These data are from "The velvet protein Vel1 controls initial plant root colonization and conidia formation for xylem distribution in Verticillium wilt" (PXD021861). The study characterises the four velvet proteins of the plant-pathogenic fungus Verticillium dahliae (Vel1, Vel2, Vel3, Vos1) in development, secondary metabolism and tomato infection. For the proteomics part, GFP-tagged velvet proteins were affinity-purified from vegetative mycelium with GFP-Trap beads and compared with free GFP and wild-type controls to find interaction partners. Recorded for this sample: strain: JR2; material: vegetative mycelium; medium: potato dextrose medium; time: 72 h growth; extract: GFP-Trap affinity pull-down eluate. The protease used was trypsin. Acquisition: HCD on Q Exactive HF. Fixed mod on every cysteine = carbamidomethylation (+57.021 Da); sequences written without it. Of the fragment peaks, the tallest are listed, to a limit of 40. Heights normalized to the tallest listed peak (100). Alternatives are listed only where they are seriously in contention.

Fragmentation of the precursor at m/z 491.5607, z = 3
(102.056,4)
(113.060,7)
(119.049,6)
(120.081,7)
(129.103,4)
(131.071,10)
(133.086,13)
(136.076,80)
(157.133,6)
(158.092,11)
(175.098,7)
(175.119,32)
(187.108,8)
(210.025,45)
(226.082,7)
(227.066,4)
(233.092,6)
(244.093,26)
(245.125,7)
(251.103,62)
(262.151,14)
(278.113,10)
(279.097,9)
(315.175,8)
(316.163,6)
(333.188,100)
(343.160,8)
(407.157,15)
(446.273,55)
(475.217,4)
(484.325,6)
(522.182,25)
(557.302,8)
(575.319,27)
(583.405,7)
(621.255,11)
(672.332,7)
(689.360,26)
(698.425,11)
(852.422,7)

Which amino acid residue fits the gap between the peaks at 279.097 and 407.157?
The distance between the peaks is 128.060, which fits the residue mass of glutamine (Q), 128.059.

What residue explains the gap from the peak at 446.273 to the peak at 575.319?
Spacing 129.046 -> glutamate (E), residue mass 129.043.

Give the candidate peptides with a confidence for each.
{"DYQDVYNEIASR": "99%"}

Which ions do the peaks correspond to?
{"175.119": "y1", "262.151": "y2", "333.188": "y3", "446.273": "y4", "575.319": "y5", "689.360": "y6", "852.422": "y7", "279.097": "b2", "407.157": "b3", "522.182": "b4", "621.255": "b5", "158.092": "y1-NH3", "245.125": "y2-NH3", "315.175": "y3-H2O", "316.163": "y3-NH3", "557.302": "y5-H2O", "672.332": "y6-NH3", "251.103": "a2", "244.093": "internal QD", "278.113": "internal YN", "343.160": "internal QDV", "102.056": "Imm-E", "136.076": "Imm-Y"}